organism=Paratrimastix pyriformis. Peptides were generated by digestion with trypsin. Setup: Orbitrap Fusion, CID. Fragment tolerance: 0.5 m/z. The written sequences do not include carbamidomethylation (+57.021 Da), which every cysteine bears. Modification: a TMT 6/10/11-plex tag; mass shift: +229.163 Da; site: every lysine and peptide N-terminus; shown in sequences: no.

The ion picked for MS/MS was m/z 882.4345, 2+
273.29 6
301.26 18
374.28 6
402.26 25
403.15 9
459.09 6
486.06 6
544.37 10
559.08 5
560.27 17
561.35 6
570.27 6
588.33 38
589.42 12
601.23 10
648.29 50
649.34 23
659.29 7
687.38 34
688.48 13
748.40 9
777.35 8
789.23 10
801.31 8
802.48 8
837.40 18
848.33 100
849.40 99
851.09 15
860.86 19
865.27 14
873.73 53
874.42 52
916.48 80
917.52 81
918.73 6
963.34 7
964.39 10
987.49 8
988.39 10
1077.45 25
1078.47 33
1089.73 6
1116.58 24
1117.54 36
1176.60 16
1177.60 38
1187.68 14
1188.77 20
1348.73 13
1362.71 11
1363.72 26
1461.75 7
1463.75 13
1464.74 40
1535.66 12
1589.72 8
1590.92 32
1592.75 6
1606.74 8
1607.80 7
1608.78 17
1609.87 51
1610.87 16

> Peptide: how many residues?
The peptide has 13 residues.

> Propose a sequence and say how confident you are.
ATWVNDAEACLER - confident

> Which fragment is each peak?
648.29 is y5, 777.35 is y6, 848.33 is y7, 963.34 is y8, 1077.45 is y9, 1176.60 is y10, 1362.71 is y11, 1463.75 is y12, 301.26 is b1, 402.26 is b2, 588.33 is b3, 687.38 is b4, 801.31 is b5, 916.48 is b6, 987.49 is b7, 1116.58 is b8, 1187.68 is b9, 1589.72 is b12, 570.27 is b3-H2O, 273.29 is a1, 374.28 is a2, 659.29 is a4, 560.27 is y4-NH3 or a3, 873.73 is prec-H2O²⁺, 874.42 is prec-NH3²⁺, 403.15 is b2 iso1, 589.42 is b3 iso1, 649.34 is y5 iso1, 688.48 is b4 iso1

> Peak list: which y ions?
y5, y6, y7, y8, y9, y10, y11 and y12.